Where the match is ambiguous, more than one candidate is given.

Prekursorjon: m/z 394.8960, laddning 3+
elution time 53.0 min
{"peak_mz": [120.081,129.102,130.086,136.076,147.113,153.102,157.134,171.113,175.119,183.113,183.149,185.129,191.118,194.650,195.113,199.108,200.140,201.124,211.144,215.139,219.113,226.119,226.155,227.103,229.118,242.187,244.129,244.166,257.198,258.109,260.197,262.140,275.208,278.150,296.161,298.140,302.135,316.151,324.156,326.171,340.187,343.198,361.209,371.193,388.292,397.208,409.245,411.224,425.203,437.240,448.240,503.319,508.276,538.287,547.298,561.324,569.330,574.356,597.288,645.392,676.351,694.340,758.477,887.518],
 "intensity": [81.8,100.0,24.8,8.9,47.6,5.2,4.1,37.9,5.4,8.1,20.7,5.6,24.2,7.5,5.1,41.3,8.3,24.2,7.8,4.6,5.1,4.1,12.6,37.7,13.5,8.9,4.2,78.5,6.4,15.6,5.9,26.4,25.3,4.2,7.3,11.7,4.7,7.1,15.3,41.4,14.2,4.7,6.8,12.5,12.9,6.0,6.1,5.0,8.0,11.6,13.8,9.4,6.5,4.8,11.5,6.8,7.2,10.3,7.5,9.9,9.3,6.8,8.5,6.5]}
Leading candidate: TPPELAADIKK
Posterior probability: 0.99
Could also be: n/a
Modified residues: none
Formula: C53H91N13O17
Theoretical neutral mass: 1181.6656 Da
Mass error: +0.5 ppm
Bonds covered: 9 of 10
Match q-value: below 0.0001
Source protein: Cell shape-determining protein MreB (ppx, D5RDX3)
Protein positions: 282-292
Neutral mass: 1181.666 Da
Order not fixed by the main ion series: T1-P2
Explained peaks: y1-H2O at 129.102, y1-NH3 at 130.086, y1 at 147.113, a2 at 171.113, y3^2+ at 194.650, b2 at 199.108, y2-H2O at 257.198, internal AAD at 258.109, y2 at 275.208, b3-H2O at 278.150, b3 at 296.161, internal PPE at 324.156, internal PEL at 340.187, internal LAAD at 371.193, y3 at 388.292, a4 at 397.208, internal PELA at 411.224, b4 at 425.203, internal PPEL at 437.240, y4 at 503.319, internal PPELA at 508.276, b5 at 538.287, y5 at 574.356, internal PELAAD at 597.288, y6 at 645.392, y7 at 758.477, y8 at 887.518
Another precursor seems to contribute: IDISVDK (2+, m/z 395.22): b2 at 229.118, y2 at 262.140, y3 at 361.209, y4 at 448.240, y5 at 561.324, y6 at 676.351

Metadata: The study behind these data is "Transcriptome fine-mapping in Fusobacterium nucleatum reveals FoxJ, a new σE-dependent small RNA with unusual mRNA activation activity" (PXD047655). The sample derives from Fusobacterium nucleatum subsp. nucleatum ATCC 23726. The study maps transcript 5' and 3' ends in Fusobacterium nucleatum and characterises FoxJ, a sigma E-dependent small RNA. Proteomics compared cells overexpressing FoxJ from a plasmid with empty-plasmid controls, by analysis of an excised SDS gel band and by label-free total proteome analysis. Conditions of this sample: strain: ATCC 23726; material: cells; genome: NZ_CP028109.1. Enzymatic digestion was performed using trypsin. Which instrument and fragmentation? Orbitrap Fusion and HCD.